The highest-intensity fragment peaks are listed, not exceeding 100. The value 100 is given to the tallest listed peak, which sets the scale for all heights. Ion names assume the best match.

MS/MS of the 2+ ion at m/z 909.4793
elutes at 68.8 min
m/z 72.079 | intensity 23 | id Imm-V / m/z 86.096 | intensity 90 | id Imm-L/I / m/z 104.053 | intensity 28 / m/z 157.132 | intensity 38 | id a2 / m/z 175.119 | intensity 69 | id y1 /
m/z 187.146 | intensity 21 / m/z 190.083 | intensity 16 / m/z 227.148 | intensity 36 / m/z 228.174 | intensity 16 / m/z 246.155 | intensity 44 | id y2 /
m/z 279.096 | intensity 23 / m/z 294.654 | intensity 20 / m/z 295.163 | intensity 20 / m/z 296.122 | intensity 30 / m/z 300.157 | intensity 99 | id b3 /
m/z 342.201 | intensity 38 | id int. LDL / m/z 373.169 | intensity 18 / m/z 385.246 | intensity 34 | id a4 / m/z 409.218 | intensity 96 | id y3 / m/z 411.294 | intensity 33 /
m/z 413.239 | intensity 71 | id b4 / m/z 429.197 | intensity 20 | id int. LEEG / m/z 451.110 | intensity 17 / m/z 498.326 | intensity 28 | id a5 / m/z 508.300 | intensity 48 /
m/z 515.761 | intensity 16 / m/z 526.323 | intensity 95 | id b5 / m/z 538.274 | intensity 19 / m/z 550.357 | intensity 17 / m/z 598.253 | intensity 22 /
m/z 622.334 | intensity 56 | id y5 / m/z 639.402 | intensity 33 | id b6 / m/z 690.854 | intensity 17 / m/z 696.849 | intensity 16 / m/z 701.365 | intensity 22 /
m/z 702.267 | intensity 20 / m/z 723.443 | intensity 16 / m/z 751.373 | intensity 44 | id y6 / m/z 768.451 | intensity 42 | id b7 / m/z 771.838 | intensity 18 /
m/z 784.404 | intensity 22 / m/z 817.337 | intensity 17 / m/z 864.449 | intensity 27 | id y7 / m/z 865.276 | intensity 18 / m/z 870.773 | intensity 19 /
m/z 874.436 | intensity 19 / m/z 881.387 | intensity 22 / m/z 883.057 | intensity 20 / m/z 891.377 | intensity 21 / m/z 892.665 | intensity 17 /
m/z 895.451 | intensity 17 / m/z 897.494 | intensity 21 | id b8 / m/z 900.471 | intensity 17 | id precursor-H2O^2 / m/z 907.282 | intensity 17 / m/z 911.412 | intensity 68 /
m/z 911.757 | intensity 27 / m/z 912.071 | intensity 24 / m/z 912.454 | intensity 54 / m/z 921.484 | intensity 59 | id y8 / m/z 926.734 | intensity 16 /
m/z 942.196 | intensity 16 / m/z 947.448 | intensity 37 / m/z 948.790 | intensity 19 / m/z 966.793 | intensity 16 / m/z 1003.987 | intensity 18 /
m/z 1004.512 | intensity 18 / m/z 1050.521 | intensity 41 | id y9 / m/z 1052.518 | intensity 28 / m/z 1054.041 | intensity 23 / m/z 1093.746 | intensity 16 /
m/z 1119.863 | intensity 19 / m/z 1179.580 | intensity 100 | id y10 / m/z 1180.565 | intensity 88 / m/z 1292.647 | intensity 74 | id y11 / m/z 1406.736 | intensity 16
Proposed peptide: ALDLLLEEGLENVYAR, confident
Modifications: none; Monoisotopic mass: 1816.9571 Da; Intensity explained: 51%; Bonds covered: 12 of 15; Protein match: Serine-glyoxylate aminotransferase (sgaA, G4T3S7); Location: 256-271; Measured neutral mass: 1816.944 Da; Order not fixed by the main ion series: A1-D3, N12-V13

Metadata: Sampled organism(s): Methylotuvimicrobium alcaliphilum 20Z. Proteolysis: trypsin. Instrument | 6550 iFunnel Q-TOF LC/MS.